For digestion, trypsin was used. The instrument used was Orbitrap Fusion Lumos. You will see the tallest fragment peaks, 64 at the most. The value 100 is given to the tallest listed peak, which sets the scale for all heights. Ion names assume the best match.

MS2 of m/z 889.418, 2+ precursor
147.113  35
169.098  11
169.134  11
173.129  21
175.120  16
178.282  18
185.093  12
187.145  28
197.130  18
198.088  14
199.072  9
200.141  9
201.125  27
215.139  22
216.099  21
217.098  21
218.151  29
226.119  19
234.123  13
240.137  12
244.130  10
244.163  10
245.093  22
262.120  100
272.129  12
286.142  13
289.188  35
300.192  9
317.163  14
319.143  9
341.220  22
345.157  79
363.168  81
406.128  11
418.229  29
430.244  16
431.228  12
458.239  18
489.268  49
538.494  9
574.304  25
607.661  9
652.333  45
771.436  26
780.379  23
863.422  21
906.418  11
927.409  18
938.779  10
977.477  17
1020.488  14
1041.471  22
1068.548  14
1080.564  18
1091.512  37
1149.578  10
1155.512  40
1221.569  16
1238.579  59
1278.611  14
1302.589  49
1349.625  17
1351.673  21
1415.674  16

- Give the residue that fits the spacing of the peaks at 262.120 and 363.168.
  For a gap of 101.048, the match is threonine (T), with residue mass 101.048.

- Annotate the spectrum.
  y1 +K 147.113, y2 +A 218.151, y3 +A 289.188, y4 +E 418.229, y9 1041.471, y10 +N 1155.512, y11 +F 1302.589, y12 +L 1415.674, b2 +FN 262.120, b3 +T 363.168, y2-H2O 200.141, y2-NH3 201.125, b2-NH3 245.093, b3-H2O 345.157, b4-H2O 458.239, a2 234.123, int(TL-CO) 187.145, int(TL-H2O) 197.130, int(NT-H2O) 198.088, int(TL) 215.139, int(NT) 216.099

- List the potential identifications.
  FNTLFNNMQYSEAAK
Probability correct: 0.99
Could also be: none

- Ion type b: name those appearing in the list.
  b2 and b3.

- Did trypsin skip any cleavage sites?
  The peptide contains none.